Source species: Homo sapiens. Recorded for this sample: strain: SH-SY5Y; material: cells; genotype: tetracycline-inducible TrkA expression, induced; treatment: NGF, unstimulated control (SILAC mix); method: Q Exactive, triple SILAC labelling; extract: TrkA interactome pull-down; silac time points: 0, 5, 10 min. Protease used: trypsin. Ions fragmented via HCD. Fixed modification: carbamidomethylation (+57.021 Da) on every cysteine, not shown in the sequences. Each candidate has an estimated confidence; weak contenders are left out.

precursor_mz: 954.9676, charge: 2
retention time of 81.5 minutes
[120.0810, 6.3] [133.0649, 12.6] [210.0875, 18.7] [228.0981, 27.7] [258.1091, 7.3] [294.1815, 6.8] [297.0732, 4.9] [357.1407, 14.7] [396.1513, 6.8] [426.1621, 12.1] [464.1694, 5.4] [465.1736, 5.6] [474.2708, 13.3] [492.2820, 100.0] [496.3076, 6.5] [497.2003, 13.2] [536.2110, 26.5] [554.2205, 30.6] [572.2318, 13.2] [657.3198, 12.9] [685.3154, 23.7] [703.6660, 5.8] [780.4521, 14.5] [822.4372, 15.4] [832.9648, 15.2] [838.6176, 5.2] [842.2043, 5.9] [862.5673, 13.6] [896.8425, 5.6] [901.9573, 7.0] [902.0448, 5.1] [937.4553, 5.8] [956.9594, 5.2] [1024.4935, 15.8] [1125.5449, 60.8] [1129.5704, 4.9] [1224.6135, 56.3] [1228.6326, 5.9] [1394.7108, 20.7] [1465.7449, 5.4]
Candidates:
#1 (+42.01)-GQESAGIVTSDGSSVPTFK | confident
Monoisotopic mass: 1907.9113 Da
Share of listed intensity explained: 75%
Source protein: Amidophosphoribosyltransferase (PPAT, Q06203)
Protein's organism: Homo sapiens
Measured neutral mass: 1907.921 Da
Peak annotations:
- immonium F, 120.08
- b2-H2O, 210.09
- b2, 228.10
- internal QE, 258.11
- y2, 294.18
- b3, 357.14
- b4-H2O, 426.16
- y4-H2O, 474.27
- y4, 492.28
- b5-H2O, 497.20
- b6-H2O, 554.22
- b6, 572.23
- a7, 657.32
- b7, 685.32
- y8, 822.44
- y9, 937.46
- y10, 1024.49
- y11, 1125.54
- y12, 1224.61
- y14, 1394.71
- y15, 1465.74